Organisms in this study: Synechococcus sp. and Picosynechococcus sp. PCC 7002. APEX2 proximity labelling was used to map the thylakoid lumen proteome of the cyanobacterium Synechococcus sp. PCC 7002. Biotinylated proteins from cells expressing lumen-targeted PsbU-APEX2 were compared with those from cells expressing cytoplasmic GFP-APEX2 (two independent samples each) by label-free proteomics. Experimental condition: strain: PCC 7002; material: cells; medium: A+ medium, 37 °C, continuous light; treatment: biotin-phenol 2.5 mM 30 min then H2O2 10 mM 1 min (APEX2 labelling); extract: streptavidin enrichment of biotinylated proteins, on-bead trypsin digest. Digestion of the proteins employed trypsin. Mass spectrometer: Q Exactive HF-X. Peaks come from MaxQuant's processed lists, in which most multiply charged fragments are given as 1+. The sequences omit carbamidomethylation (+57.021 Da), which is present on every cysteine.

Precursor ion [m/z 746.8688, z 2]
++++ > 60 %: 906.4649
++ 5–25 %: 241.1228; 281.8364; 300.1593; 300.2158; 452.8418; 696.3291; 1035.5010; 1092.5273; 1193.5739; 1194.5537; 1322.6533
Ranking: {"AVETGEPIYQETR": "fairly high"}
Calculated monoisotopic mass: 1491.7205 Da
Bonds covered: 5 of 12
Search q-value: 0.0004
Source protein: Aspartyl/glutamyl-tRNA(Asn/Gln) amidotransferase subunit B (gatB, B1XKN8)
Matched peaks:
  696.3291 y5
  906.4649 y7 +PI
  1035.5010 y8 +E
  1092.5273 y9 +G
  1193.5739 y10 +T